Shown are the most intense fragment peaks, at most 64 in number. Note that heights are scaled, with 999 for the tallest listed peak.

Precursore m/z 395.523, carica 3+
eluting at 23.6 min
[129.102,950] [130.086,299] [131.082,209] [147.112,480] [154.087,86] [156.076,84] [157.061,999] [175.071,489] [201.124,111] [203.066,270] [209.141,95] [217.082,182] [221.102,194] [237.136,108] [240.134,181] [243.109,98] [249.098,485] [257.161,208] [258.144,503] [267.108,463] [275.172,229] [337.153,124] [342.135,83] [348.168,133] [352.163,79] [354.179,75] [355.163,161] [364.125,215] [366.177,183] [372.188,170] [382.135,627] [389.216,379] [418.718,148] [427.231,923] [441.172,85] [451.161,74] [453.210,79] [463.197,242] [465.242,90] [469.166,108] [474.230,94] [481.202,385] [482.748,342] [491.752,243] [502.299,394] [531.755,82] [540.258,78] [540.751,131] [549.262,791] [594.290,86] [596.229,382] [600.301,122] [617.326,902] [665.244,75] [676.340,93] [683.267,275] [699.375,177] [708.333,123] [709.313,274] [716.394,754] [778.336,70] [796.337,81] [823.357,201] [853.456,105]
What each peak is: 147.11 y1 +K, 275.17 y2 +Q, 389.22 y3 +N, 502.30 y4 +L, 617.33 y5 +D, 716.39 y6 +V, 853.46 y7 +H, 427.23 y7 2+, 491.75 y8 2+ +E, 549.26 y9 2+ +D, 203.07 b2 +SD, 469.17 b4 +EH, 683.27 b6 +VD, 342.14 b6 2+, 796.34 b7 +L, 129.10 y1-H2O, 130.09 y1-NH3, 257.16 y2-H2O, 258.14 y2-NH3, 372.19 y3-NH3, 600.30 y5-NH3, 699.38 y6-NH3, 418.72 y7-NH3 2+, 482.75 y8-H2O 2+, 540.26 y9-H2O 2+, 540.75 y9-NH3 2+, 451.16 b4-H2O, 665.24 b6-H2O, 778.34 b7-H2O, 175.07 a2, 441.17 a4, 209.14 int. HV-CO, 237.14 int. HV, 243.11 int. NQ, 249.10 int. EH-H2O, 267.11 int. EH, 348.17 int. EHV-H2O, 352.16 int. HVD, 364.13 int. DEH-H2O, 366.18 int. EHV, 382.14 int. DEH, 481.20 int. DEHV
Peptide: SDEHVDLNQK
How sure: very strong
PTMs: none; Theoretical neutral mass: 1183.5469 Da; Intensity explained: 76%; Bonds covered: 9 of 9; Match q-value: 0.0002; From protein: Alpha-2-macroglobulin receptor-associated protein (RvY_08827-1, A0A1D1VBV2); Location: 340-349; Protein's organism: Ramazzottius varieornatus; Neutral mass: 1183.547 Da; Residues the ladder does not order: none

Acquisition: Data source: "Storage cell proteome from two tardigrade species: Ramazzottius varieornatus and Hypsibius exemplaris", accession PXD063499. Species listed for the study: Ramazzottius varieornatus and Hypsibius exemplaris. Experimental condition: material: storage cells; treatment: starved 48 h. The protease used was trypsin. Peptides were fragmented with HCD and the spectra were recorded on Orbitrap Exploris 480.